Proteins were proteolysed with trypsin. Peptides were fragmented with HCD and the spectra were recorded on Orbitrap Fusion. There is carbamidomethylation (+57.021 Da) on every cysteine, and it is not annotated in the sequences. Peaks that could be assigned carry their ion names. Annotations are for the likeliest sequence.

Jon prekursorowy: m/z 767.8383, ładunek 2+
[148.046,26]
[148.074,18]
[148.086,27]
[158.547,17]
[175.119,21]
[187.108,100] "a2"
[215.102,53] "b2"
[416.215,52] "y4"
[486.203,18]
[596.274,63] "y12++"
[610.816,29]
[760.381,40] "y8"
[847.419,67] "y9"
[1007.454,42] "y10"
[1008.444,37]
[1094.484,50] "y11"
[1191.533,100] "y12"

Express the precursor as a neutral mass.
The neutral mass is 1533.662 Da, from (m/z − 1.00728) × 2.

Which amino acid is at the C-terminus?
Lysine [K].

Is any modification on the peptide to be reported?
No modifications to list.

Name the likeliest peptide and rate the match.
DVEPSCSGSSLGPDK
ID confidence: near certain
Runners-up: none in contention